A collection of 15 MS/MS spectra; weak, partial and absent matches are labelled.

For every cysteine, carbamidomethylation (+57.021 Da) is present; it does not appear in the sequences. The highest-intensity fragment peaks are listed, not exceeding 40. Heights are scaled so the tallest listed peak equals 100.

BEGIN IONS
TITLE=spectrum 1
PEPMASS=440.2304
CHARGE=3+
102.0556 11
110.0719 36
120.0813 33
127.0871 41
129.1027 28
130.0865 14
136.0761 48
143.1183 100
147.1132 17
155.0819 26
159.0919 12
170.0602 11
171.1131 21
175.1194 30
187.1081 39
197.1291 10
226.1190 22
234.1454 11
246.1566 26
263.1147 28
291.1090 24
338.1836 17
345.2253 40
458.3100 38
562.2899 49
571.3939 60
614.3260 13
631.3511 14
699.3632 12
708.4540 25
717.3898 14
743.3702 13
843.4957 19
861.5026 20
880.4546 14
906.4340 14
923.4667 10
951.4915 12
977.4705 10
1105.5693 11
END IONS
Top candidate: GIGPAYEDK[Carbamyl]VAR
ID confidence: high
Matched peaks: 102.0556 imm E | 136.0761 imm Y | 143.1183 a2 | 171.1131 b2 | 175.1194 y1 | 226.1190 internal GPA | 246.1566 y2 | 345.2253 y3 | 614.3260 y5-NH3 | 631.3511 y5 | 743.3702 y6-NH3 | 906.4340 y7-NH3 | 923.4667 y7 | 977.4705 y8-NH3

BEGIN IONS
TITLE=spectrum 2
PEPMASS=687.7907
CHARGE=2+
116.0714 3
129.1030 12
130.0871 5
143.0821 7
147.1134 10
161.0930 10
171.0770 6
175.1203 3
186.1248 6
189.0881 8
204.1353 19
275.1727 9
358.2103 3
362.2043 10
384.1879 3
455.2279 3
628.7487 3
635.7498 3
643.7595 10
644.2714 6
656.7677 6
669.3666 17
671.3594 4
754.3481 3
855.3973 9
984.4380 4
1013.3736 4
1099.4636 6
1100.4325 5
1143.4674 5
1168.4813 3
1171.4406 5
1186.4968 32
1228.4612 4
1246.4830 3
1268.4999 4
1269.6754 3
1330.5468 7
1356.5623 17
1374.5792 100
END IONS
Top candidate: none found

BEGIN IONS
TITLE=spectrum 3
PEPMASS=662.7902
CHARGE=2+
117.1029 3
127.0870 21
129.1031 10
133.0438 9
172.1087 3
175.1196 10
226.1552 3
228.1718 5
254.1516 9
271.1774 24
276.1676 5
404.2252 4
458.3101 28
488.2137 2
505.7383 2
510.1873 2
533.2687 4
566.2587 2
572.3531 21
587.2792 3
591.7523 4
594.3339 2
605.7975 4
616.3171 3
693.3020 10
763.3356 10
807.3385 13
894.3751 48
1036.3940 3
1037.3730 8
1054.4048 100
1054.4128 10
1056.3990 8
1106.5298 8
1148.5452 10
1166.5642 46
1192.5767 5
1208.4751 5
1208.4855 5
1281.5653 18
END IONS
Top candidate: VK[Carbamyl]CSNCEQTR
ID confidence: moderate
Alternative assignments: [Carbamyl]-VKCSNCEQTR (very low)
Matched peaks, assuming the first: 133.0438 imm C(cam) | 175.1196 y1 | 254.1516 b2-NH3 | 271.1774 b2 | 276.1676 y2 | 404.2252 y3 | 533.2687 y4 | 693.3020 y5 | 807.3385 y6 | 894.3751 y7 | 1036.3940 y8-H2O | 1037.3730 y8-NH3 | 1054.4048 y8 | 1208.4751 y9-NH3

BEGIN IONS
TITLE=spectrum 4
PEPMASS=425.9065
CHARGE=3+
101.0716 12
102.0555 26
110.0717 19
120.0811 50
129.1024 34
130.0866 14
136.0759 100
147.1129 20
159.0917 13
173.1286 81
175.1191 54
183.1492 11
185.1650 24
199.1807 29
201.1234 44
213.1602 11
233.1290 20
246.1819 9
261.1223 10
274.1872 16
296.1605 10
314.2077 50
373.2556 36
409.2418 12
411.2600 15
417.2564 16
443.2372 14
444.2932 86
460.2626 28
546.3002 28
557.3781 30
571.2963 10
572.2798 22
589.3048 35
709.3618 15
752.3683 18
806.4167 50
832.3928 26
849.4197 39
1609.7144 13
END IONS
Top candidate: TVLIPYENK[Carbamyl]R
ID confidence: high
Matched peaks: 102.0555 imm E | 136.0759 imm Y | 173.1286 a2 | 175.1191 y1 | 185.1650 internal VL-CO | 201.1234 b2 | 213.1602 internal VL | 233.1290 internal PY-CO | 261.1223 internal PY | 314.2077 b3 | 443.2372 y3-NH3 | 460.2626 y3 | 571.2963 y4-H2O | 572.2798 y4-NH3 | 589.3048 y4 | 752.3683 y5 | 832.3928 y6-NH3 | 849.4197 y6

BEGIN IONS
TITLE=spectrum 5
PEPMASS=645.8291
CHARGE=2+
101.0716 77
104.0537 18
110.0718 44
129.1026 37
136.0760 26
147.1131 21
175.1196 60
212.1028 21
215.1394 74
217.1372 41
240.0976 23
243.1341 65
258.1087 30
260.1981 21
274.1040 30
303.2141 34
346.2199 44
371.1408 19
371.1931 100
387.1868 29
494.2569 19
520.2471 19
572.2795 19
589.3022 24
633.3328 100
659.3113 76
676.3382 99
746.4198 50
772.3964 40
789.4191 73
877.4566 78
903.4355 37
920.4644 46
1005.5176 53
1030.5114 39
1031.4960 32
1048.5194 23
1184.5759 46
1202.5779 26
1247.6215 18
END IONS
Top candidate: IEQMLSQDK[Carbamyl]R
ID confidence: high
Matched peaks: 101.0716 imm Q | 104.0537 imm M | 175.1196 y1 | 215.1394 a2 | 240.0976 internal EQ-H2O | 243.1341 b2 | 258.1087 internal EQ | 346.2199 y2 | 371.1931 b3 | 572.2795 y4-NH3 | 589.3022 y4 | 659.3113 y5-NH3 | 676.3382 y5 | 772.3964 y6-NH3 | 789.4191 y6 | 903.4355 y7-NH3 | 920.4644 y7 | 1030.5114 y8-H2O | 1031.4960 y8-NH3 | 1048.5194 y8

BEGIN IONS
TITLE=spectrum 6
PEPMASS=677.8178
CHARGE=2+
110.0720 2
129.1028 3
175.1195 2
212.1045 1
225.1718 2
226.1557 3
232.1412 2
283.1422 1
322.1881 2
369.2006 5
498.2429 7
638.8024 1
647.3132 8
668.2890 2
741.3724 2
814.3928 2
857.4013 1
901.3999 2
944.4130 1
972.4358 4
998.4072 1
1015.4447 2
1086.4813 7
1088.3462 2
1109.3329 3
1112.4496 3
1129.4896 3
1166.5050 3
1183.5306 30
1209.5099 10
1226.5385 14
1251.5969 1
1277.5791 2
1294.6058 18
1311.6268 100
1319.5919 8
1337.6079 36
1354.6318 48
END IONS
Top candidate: KPNACK[Carbamyl]DEHGR
ID confidence: very low
Alternative assignments: K[Carbamyl]PNACKDEHGR (very low)
Matched peaks, assuming the first: 110.0720 imm H | 175.1195 y1 | 226.1557 b2 | 232.1412 y2 | 322.1881 b3-H2O | 369.2006 y3 | 498.2429 y4 | 857.4013 b7 | 944.4130 y7 | 998.4072 y8-NH3 | 1015.4447 y8 | 1112.4496 y9-NH3 | 1129.4896 y9 | 1209.5099 y10-NH3 | 1226.5385 y10 | 1354.6318 prec

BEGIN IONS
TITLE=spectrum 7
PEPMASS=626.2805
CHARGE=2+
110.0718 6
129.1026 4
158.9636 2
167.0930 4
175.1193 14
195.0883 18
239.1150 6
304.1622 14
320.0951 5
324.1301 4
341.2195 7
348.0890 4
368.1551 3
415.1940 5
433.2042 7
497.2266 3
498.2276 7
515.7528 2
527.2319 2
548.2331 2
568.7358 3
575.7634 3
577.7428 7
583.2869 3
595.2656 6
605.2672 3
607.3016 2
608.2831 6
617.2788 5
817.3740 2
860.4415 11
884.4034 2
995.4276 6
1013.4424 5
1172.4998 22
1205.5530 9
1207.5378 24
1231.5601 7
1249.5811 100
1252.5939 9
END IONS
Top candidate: THELKADEER plus an aluminium ion in place of three protons (+23.958 Da), site not determined
ID confidence: high
Matched peaks: 110.0718 imm H | 175.1193 y1 | 239.1150 b2 | 304.1622 y2 | 368.1551 b3 | 415.1940 y3-H2O | 433.2042 y3 | 498.2276 y8-H2O++ | 575.7634 y9++ | 617.2788 prec-H2O++ | 884.4034 y7 | 995.4276 y8-H2O | 1013.4424 y8

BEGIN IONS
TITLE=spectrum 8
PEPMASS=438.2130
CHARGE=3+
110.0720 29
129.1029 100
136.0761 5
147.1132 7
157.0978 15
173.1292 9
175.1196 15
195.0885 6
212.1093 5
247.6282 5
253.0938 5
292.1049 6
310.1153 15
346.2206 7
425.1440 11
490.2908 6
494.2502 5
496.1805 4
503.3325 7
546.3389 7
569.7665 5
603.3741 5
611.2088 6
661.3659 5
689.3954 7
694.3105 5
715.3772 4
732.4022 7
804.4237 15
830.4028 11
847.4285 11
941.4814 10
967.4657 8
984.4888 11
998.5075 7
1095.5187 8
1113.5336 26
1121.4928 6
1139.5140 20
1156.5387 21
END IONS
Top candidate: GVDGHDADSIK[Carbamyl]R
ID confidence: high
Matched peaks: 110.0720 imm H | 129.1029 a2 | 157.0978 b2 | 175.1196 y1 | 195.0885 internal GH | 253.0938 internal HD | 310.1153 internal DGH | 346.2206 y2 | 425.1440 internal DGHD | 546.3389 y4 | 569.7665 b11++ | 661.3659 y5 | 715.3772 y6-NH3 | 732.4022 y6 | 830.4028 y7-NH3 | 847.4285 y7 | 967.4657 y8-NH3 | 984.4888 y8 | 1121.4928 b11-NH3 | 1139.5140 y10-NH3 | 1156.5387 y10

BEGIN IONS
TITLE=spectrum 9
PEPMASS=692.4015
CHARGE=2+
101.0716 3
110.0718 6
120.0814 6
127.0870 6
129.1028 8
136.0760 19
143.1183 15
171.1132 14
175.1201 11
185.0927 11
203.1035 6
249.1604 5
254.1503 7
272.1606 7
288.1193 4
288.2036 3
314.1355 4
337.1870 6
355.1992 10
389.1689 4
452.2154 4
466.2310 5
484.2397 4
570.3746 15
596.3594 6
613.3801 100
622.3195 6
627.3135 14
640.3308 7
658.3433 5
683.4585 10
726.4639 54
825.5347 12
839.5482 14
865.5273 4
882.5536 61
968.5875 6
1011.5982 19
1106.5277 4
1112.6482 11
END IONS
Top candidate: GITTEGVLPGK[Carbamyl]LR
ID confidence: high
Matched peaks: 143.1183 a2 | 171.1132 b2 | 175.1201 y1 | 185.0927 internal TT-H2O | 203.1035 internal TT | 254.1503 b3-H2O | 272.1606 b3 | 288.1193 internal TEG | 288.2036 y2 | 355.1992 b4-H2O | 389.1689 internal TTEG | 484.2397 b5-H2O | 596.3594 y5-NH3 | 613.3801 y5 | 640.3308 b7-H2O | 658.3433 b7 | 726.4639 y6 | 825.5347 y7 | 865.5273 y8-NH3 | 882.5536 y8 | 1011.5982 y9 | 1112.6482 y10

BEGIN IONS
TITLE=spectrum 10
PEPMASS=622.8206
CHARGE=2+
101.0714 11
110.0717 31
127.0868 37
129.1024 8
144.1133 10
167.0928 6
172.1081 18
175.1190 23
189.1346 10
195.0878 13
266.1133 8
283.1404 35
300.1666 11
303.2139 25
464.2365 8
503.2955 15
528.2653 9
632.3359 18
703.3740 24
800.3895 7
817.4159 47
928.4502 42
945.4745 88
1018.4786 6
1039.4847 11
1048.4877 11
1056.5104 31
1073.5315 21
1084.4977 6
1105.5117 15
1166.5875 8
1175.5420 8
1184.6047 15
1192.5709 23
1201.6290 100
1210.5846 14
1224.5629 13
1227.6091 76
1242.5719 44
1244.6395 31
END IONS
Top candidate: K[Carbamyl]QQNAEAEKR
ID confidence: low
Alternative assignments: [Carbamyl]-KQQNAEAEKR (low)
Matched peaks, assuming the first: 101.0714 imm Q | 144.1133 a1 | 175.1190 y1 | 283.1404 b2-NH3 | 300.1666 b2 | 303.2139 y2 | 464.2365 y8-H2O++ | 503.2955 y4 | 528.2653 y9-H2O++ | 632.3359 y5 | 703.3740 y6 | 800.3895 y7-NH3 | 817.4159 y7 | 928.4502 y8-NH3 | 945.4745 y8 | 1056.5104 y9-NH3 | 1073.5315 y9 | 1244.6395 prec

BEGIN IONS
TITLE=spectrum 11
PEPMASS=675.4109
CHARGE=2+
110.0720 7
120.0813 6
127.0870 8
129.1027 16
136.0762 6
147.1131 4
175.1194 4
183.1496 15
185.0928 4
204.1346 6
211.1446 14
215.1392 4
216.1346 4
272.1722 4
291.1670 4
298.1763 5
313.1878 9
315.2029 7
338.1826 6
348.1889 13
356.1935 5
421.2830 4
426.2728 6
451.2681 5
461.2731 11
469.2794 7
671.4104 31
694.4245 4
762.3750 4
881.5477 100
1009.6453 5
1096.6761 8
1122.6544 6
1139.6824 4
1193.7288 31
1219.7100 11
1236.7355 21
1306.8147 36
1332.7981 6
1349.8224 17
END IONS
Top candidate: LPSK[Carbamyl]PLPIIGSGK
ID confidence: high
Matched peaks: 129.1027 y1-H2O | 147.1131 y1 | 183.1496 a2 | 185.0928 internal PS | 204.1346 y2 | 211.1446 b2 | 291.1670 y3 | 298.1763 b3 | 338.1826 internal PSK[Carbamyl]-H2O | 348.1889 y4 | 356.1935 internal PSK[Carbamyl] | 421.2830 internal PLPI | 451.2681 b4-H2O | 461.2731 y5 | 469.2794 b4 | 671.4104 y7 | 881.5477 y9 | 1122.6544 y11-NH3 | 1139.6824 y11 | 1219.7100 y12-NH3 | 1236.7355 y12 | 1349.8224 prec

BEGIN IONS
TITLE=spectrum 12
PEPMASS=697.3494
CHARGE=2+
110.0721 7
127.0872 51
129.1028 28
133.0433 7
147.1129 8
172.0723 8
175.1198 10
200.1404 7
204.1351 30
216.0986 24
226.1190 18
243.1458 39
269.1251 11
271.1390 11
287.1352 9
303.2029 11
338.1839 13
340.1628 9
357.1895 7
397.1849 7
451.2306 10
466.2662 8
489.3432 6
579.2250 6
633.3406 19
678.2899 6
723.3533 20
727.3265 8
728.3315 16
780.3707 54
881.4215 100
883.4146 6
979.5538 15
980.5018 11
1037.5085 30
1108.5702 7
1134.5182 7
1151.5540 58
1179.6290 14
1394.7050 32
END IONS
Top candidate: AK[Carbamyl]NGVTGPCYVGK
ID confidence: high
Matched peaks: 129.1028 y1-H2O | 133.0433 imm C(cam) | 147.1129 y1 | 172.0723 internal NG | 204.1351 y2 | 226.1190 b2-NH3 | 243.1458 b2 | 271.1390 internal NGV | 303.2029 y3 | 340.1628 b3-NH3 | 357.1895 b3 | 397.1849 b4-NH3 | 466.2662 y4 | 723.3533 y6 | 780.3707 y7 | 881.4215 y8 | 1037.5085 y10 | 1134.5182 y11-NH3 | 1151.5540 y11

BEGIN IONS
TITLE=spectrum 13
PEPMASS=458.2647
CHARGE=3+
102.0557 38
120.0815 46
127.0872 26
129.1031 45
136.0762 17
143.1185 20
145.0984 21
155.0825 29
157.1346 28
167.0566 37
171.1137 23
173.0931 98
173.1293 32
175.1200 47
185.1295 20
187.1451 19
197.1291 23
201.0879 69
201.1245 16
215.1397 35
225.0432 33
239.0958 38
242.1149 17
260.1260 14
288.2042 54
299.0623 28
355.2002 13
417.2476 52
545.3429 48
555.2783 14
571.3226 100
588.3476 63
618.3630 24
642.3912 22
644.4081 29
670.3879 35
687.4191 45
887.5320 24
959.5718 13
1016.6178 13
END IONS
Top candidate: AEITASLVK[Carbamyl]ELR
ID confidence: high
Matched peaks: 102.0557 imm E | 173.0931 a2 | 173.1293 internal SL-CO | 175.1200 y1 | 187.1451 internal IT-CO | 197.1291 internal IT-H2O | 201.0879 b2 | 201.1245 internal SL | 215.1397 internal IT | 242.1149 internal TAS-H2O | 260.1260 internal TAS | 288.2042 y2 | 417.2476 y3 | 555.2783 b6-H2O | 571.3226 y4-NH3 | 588.3476 y4 | 670.3879 y5-NH3 | 687.4191 y5 | 887.5320 y7

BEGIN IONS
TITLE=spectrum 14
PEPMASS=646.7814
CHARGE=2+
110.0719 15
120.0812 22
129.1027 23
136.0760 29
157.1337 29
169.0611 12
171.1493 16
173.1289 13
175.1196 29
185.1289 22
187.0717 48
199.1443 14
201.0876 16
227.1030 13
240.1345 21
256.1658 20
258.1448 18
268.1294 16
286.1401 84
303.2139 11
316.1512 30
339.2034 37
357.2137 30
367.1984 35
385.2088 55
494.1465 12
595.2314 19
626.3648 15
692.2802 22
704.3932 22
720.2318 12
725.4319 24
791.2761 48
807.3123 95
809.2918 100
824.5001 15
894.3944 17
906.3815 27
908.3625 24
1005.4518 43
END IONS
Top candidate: EGVVVPDQEPEA and an aluminium ion in place of three protons (+23.958 Da), position not fixed by the fragments
ID confidence: low
Matched peaks: 169.0611 b2-H2O | 171.1493 internal VV-CO | 187.0717 b2 | 199.1443 internal VV | 201.0876 y2-H2O | 227.1030 internal EP | 256.1658 internal GVV | 258.1448 a3 | 268.1294 b3-H2O | 286.1401 b3 | 316.1512 y3 | 357.2137 a4 | 367.1984 b4-H2O | 385.2088 b4 | 494.1465 internal PD[Cation:Al]QE | 791.2761 y7-H2O | 809.2918 y7 | 908.3625 y8

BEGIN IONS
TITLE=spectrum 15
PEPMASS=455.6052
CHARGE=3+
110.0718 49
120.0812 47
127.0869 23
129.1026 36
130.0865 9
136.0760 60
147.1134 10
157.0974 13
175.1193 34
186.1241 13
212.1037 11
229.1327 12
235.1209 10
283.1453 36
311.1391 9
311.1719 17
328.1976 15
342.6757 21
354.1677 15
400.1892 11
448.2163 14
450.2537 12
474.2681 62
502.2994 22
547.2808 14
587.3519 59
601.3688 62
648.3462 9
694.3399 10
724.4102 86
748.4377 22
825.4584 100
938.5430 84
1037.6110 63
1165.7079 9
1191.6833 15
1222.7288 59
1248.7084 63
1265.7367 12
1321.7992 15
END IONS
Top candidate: VGK[Carbamyl]VLTHLGLER
ID confidence: high
Matched peaks: 110.0718 imm H | 129.1026 a2 | 157.0974 b2 | 175.1193 y1 | 311.1719 b3-NH3 | 328.1976 b3 | 474.2681 y4 | 587.3519 y5 | 724.4102 y6 | 825.4584 y7 | 938.5430 y8 | 1037.6110 y9 | 1191.6833 y10-NH3 | 1248.7084 y11-NH3 | 1265.7367 y11

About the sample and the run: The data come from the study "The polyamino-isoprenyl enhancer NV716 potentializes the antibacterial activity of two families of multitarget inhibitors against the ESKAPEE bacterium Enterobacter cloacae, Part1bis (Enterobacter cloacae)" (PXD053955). Taxonomy: Enterobacter cloacae. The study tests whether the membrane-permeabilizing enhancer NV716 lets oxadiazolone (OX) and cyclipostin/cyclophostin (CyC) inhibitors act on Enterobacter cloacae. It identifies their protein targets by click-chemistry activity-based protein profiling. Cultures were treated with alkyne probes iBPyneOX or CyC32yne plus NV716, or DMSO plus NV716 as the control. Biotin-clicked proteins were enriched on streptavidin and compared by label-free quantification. The peptides come from proteins digested with trypsin. Spectra were acquired on Q Exactive Plus. Peaks come from MaxQuant's processed lists, in which most multiply charged fragments are given as 1+.